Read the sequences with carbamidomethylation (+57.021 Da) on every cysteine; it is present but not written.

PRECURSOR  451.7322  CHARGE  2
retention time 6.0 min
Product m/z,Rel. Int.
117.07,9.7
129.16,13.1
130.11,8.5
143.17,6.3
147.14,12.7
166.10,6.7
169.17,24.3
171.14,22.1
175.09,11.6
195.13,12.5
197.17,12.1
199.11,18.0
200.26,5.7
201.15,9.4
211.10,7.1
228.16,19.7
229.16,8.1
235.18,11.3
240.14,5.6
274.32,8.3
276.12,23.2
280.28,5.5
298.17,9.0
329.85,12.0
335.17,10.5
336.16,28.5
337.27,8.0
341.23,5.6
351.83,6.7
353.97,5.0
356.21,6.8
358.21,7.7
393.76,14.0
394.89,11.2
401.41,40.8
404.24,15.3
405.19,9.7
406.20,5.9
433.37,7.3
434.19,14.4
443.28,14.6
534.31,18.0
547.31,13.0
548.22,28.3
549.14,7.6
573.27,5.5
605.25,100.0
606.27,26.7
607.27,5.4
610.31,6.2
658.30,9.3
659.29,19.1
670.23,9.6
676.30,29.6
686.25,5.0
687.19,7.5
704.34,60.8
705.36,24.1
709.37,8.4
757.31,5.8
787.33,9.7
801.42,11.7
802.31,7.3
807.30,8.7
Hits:
  TPVAEETR (99%)
Theoretical neutral mass: 901.4505 Da; Mass error: -0.7 ppm; Matched intensity: 43%; Cleavages seen: 7 of 7; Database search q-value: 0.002; Specificity: one end was not made by the enzyme
Ions assigned: a2 171.14, y1 175.09, b2 199.11, y2 276.12, b3-18 280.28, b3 298.17, a4 341.23, y7^2+ 401.41, y3 405.19, y4 534.31, y5 605.25, y5 iso1 606.27, y6-18 686.25, y6 704.34, y6 iso1 705.36, y7 801.42, y7 iso1 802.31

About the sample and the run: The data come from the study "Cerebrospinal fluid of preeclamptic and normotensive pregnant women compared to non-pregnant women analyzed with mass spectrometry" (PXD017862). Derived from Homo sapiens. Conditions of this sample: material: cerebrospinal fluid. Proteins were digested with trypsin. Fragment spectra were generated by HCD and measured on Orbitrap Fusion Lumos. MS2 resolution: low (0.5 m/z tolerance).